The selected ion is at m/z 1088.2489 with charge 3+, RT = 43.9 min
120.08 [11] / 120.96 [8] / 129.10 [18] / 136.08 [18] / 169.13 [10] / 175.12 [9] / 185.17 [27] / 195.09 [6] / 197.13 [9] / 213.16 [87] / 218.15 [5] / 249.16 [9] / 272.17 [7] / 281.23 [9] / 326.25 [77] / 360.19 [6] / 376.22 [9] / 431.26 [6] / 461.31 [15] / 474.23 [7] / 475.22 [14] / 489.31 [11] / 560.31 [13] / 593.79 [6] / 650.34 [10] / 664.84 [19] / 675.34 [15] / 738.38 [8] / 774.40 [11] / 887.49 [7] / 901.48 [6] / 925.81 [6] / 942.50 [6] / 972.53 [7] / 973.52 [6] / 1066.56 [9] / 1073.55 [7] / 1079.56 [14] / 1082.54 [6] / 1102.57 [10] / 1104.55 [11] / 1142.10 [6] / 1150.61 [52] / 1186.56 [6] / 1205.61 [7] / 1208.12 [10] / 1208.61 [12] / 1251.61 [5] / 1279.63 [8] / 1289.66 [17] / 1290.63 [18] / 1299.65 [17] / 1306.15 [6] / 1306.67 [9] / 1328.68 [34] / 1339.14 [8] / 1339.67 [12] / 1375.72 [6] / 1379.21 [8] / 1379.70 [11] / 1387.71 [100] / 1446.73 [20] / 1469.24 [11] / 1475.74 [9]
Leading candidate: VLLYPVYDPETRDLLFPENTLVDENVAK (strong, 90%)
Modifications: none
Formula: C150H232N34O47
Calculated monoisotopic mass: 3261.6809 Da
Cleavages seen: 15 of 27
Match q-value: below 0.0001
Precursor neutral mass: 3261.725 Da
Stretches of unproven order: V1-L2, P5-V6, P9-L15, P17-E18, N19-T20, N25-V26, A27-K28
Peak assignments:
218.15: y2
431.26: y4
560.31: y5
675.34: y6
774.40: y7
887.49: y8
1102.57: y10
1328.68: y12
664.84: y12(2+)
1475.74: y13
738.38: y13(2+)
1150.61: y20(2+)
1208.12: y21(2+)
1289.66: y22(2+)
1387.71: y24(2+)
1469.24: y25(2+)
213.16: b2
326.25: b3
489.31: b4
129.10: y1-18
1142.10: y20-17(2+)
1379.21: y24-17(2+)
185.17: a2
169.13: internal-PV-28
197.13: internal-PV
360.19: internal-YPV
475.22: internal-PVYD
120.08: Imm-F
136.08: Imm-Y

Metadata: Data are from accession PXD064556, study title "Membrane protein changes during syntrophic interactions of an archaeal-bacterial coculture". Organisms in this study: Nitratidesulfovibrio vulgaris str. Hildenborough and Methanococcus maripaludis S2. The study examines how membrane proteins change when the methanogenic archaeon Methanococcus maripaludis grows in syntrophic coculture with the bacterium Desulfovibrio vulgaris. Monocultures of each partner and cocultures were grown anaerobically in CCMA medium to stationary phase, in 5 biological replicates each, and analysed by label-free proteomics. The sample: material: whole cells; medium: CCMA medium, anaerobic, 37 °C; time: stationary phase. The digest was prepared with trypsin. The peptide ions were fragmented by HCD; the mass spectrometer was Orbitrap Exploris 480.